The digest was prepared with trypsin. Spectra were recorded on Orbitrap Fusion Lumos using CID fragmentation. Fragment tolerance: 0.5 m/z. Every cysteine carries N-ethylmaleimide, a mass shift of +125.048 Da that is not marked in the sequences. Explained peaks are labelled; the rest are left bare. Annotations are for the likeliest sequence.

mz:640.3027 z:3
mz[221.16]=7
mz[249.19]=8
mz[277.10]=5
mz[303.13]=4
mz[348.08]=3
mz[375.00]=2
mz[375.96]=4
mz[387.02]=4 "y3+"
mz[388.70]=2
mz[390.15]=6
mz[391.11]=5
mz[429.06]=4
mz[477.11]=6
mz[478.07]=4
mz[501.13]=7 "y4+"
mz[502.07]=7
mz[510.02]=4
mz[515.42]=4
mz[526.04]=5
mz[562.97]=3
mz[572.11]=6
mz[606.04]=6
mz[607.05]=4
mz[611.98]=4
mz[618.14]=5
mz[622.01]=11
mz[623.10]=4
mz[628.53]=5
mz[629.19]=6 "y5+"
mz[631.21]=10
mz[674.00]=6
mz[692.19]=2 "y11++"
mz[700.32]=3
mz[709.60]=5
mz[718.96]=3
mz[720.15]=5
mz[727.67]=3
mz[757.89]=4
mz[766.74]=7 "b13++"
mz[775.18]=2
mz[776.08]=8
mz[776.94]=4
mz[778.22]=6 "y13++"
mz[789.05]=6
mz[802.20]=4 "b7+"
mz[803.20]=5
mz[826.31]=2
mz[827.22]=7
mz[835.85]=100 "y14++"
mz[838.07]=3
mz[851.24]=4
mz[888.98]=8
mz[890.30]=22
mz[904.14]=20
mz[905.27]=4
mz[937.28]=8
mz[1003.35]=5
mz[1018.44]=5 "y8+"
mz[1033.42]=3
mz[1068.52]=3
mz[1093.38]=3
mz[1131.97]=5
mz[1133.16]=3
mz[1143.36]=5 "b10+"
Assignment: TFDTAEHVEIFQNPDR
Estimated confidence: 99%
Mods: none; Chemical formula: C84H123N23O29; Mass error: +0.3 ppm